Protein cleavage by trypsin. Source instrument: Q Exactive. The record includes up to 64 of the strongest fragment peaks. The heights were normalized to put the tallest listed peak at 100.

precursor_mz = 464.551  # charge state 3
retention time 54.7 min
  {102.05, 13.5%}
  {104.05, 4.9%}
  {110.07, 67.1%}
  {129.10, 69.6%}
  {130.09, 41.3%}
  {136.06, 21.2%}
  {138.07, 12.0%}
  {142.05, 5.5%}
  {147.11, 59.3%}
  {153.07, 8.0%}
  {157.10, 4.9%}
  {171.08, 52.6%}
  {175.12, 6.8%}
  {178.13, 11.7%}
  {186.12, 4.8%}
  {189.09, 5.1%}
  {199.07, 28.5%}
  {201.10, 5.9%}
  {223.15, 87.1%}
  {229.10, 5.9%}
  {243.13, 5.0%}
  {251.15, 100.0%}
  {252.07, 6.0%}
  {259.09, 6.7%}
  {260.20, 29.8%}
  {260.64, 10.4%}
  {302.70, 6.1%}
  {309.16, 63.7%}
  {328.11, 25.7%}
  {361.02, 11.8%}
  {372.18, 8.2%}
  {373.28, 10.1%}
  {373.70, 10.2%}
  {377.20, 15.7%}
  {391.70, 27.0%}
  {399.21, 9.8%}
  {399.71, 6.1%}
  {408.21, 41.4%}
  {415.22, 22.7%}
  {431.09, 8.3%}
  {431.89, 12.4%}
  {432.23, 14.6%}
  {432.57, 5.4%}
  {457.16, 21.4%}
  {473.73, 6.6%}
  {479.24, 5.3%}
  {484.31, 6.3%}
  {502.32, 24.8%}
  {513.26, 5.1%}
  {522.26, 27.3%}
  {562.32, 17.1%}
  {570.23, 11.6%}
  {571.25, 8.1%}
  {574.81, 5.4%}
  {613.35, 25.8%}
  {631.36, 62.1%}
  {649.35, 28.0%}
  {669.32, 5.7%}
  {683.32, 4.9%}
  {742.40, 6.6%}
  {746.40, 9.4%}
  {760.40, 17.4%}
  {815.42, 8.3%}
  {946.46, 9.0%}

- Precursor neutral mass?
  The value is 1390.631 Da, the product of (m/z − 1.00728) and 3.

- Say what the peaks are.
  147.11 y1 +K, 377.20 y3 +TE, 562.32 y5 +GK, 649.35 y6 +S, 746.40 y7 +P, 373.70 y7(2+), 571.25 y10(2+) +PMS[Phospho], 251.15 b2 +HL, 479.24 b4 +PM, 129.10 y1-18, 130.09 y1-17, 815.42 y8-98, 408.21 y8-98(2+), 946.46 y9-98, 473.73 y9-98(2+), 522.26 y10-98(2+), 223.15 a2, 431.89 prec-98(3+), 186.12 int GK, 201.10 int PM-28, 229.10 int PM, 102.05 imm E, 104.05 imm M, 110.07 imm H, 432.23 prec-98(3+) 13C

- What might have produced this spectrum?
  HLPMS[Phospho]PSGKTEK 99%

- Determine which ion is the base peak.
  m/z 251.15 is labelled b2, which refers to the first 2 residues (HL), charge 1+.

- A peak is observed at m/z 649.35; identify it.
  The peak at m/z 649.35 is the ion y6, which here means the last 6 residues (SGKTEK), charge 1+.